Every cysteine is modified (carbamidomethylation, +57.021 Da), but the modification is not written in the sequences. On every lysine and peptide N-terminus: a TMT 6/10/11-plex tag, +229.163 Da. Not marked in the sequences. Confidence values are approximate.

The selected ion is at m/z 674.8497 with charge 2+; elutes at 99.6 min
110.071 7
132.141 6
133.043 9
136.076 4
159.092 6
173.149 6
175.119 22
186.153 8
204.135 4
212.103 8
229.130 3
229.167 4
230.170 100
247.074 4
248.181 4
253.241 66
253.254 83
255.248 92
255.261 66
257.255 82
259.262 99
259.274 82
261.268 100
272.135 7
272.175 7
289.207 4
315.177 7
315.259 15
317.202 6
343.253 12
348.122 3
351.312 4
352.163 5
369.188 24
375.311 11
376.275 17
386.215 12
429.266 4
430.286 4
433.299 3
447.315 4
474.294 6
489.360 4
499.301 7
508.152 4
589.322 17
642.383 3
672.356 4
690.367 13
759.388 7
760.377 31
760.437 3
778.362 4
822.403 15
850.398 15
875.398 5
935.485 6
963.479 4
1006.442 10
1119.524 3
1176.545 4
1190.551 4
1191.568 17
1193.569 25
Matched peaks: y1 175.119; y3 386.215; y4 499.301; y6 760.377; y7 875.398; y8 1006.442; b1 343.253; b2 474.294; b3 589.322; b4 690.367; b5 850.398; b6 963.479; y2-17 272.135; y3-17 369.188; b4-18 672.356; a1 315.259; a5 822.403; a6 935.485; C(cam) immonium 133.043; cleaved tag 230.170
Proposed peptides:
1. IMDTCLPNR (99%)
Mods: only the fixed ones
Chemical formula: C53[13C]4H98N15[15N]O17S2
Calculated mass: 1347.6842 Da
Mass error: +0.5 ppm
Share of listed intensity explained: 27%
Cleavages seen: 7 of 8
Protein match: Large ribosomal subunit protein uL3m (MGAL_10B013492, A0A8B6ETQ1)
Taxon: Mytilus galloprovincialis
Neutral mass: 1347.685 Da
Residues whose order the peaks leave open: P7-N8

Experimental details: The sample analysed here came from Mytilus galloprovincialis. Experimental condition: material: oocytes; multiplexed conditions: seawater control, DMSO 1.5 M, ethylene glycol 1.5 M, each cryoprotectant with flash freezing or monitored slow freezing; fraction: 5. The sample was digested using trypsin. Mass spectrometer used: LTQ Orbitrap Elite.